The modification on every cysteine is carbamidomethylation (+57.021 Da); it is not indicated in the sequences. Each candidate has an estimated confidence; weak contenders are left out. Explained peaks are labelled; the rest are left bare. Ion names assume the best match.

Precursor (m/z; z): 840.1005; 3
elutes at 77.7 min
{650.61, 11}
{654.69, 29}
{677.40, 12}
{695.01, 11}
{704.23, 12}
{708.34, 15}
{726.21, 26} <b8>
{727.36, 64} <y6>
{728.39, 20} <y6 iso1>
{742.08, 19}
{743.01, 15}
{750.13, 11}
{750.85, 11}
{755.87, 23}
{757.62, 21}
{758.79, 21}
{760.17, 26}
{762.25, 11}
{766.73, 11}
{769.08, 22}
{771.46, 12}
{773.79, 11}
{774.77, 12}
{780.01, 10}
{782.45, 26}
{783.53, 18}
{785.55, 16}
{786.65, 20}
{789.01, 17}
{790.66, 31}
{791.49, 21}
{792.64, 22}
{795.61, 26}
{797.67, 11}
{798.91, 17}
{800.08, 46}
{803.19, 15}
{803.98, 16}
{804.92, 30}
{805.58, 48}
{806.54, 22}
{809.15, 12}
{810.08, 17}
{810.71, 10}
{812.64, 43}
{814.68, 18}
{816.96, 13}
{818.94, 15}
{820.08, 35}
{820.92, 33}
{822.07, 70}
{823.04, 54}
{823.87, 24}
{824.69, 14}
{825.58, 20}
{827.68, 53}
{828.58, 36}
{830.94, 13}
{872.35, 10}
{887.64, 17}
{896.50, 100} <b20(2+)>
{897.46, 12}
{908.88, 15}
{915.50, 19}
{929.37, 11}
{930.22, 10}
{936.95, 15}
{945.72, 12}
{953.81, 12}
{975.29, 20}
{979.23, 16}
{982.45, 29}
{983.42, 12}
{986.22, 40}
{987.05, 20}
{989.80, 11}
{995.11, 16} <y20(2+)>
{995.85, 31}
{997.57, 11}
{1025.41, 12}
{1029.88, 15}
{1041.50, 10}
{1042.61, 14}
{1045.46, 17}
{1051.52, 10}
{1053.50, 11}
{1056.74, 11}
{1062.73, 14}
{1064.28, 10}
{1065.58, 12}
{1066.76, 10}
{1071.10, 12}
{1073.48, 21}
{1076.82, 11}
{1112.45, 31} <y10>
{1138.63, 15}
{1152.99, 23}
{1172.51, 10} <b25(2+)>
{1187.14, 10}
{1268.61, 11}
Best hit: DAGASQPVPIGALASALANSPPETQR (0.90)
Modified residues: none; Error: -1.1 ppm; Bonds covered: 5 of 25; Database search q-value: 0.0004; Observed mass: 2517.280 Da

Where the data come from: Cleaved with trypsin. The fragmentation method was CID. The fragment scans are low resolution (about ±0.5 m/z).